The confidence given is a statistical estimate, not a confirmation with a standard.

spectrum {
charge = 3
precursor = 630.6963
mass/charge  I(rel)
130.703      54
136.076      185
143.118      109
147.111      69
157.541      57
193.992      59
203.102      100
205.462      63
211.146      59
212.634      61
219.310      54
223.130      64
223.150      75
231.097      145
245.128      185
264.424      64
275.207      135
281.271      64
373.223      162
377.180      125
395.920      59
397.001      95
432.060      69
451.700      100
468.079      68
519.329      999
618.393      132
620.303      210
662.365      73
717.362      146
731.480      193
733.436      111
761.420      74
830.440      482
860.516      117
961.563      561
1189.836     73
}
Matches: {"(carb)-GIYKDPIVTEIVPFKK": 0.90}
Modifications: carbamylation on the N-terminus; Molecular formula: C90H144N20O24; Monoisotopic mass: 1889.0662 Da; Mass error: +0.4 ppm; From protein: Peptide methionine sulfoxide reductase MsrA (msrA, A0A060HLH1); Location: 121-136; Order taken from the database: G1-Y3, K4-D5, P13-F14
Fragment matches:
  136.076 imm(Y)
  147.111 y1
  203.102 internal TE-CO
  231.097 internal TE
  245.128 internal PF
  275.207 y2
  373.223 internal PFK
  377.180 b3
  519.329 y4
  618.393 y5
  620.303 b5
  717.362 b6
  731.480 y6
  830.440 b7
  860.516 y7
  961.563 y8

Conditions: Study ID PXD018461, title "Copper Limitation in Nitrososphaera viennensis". The sample comes from Nitrososphaera viennensis EN76. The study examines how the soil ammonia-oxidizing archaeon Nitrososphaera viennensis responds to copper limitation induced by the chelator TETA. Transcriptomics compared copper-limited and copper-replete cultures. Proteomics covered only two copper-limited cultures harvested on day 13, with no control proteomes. Sample conditions: strain: EN76; material: cells; treatment: copper limitation (TETA chelator); time: 13 days; extract: TRIzol protein extract. Protease: trypsin. The experiment used Q Exactive Plus as its mass spectrometer. Note that fragments of known charge are reported as if singly charged.